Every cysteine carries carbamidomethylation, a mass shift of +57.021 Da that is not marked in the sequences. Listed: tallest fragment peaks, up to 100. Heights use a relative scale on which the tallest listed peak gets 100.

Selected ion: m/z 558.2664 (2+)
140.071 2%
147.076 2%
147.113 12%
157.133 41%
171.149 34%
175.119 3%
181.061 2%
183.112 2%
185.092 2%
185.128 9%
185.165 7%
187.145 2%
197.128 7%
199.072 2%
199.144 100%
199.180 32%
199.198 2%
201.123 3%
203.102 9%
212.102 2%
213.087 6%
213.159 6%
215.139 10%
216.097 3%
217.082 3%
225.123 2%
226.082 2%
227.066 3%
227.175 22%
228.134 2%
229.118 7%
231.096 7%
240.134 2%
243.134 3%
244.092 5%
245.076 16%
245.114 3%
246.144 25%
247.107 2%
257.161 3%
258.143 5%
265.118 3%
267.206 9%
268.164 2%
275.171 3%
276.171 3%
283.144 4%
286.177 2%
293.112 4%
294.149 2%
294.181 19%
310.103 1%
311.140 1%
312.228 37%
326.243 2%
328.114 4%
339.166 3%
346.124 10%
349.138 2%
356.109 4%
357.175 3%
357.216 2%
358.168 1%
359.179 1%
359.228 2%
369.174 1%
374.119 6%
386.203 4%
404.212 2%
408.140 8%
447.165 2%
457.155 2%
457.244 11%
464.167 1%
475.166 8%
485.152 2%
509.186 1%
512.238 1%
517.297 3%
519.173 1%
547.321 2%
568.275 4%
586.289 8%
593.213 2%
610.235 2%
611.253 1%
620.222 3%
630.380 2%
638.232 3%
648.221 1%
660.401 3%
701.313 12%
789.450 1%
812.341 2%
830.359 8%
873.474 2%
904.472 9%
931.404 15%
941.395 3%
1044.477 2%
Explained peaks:
y1 147.113
y2 294.181
y3 457.244
y4 586.289
y5 701.313
y6 830.359
y7 931.404
b2 185.128
b3 286.177
y2-H2O 276.171
y4-H2O 568.275
y6-H2O 812.341
b3-H2O 268.164
b5-H2O 512.238
a2 157.133
int. TED-H2O 328.114
int. TED 346.124
int. EDE-H2O 356.109
int. EDE 374.119
int. DEY 408.140
int. TEDE 475.166
Proposed peptides:
- ALTEDEYFK (prob. 99%)
Mods: none | Elemental formula: C51H74N10O18 | Calculated monoisotopic mass: 1114.5183 Da | Intensity explained: 28% | Bond coverage: 7 of 8 | Protein match: Farnesyl pyrophosphate synthase (MMYC01_203639, A0A175W5H8) | Residues: 68-76 | Taxon: Madurella mycetomatis | Order taken from the database: A1-L2

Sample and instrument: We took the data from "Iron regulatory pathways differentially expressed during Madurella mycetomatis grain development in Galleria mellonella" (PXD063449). Source organism: Madurella mycetomatis. Experimental condition: strain: MM55; material: mycelia; treatment: iron limitation; time: 7 days; medium: iron-deplete yeast nitrogen base with glucose and glutamine, pH 6.5; extract: SDS lysate, FASP tryptic digest. Proteolysis was carried out with trypsin. Instrument: Q Exactive (fragmentation by HCD).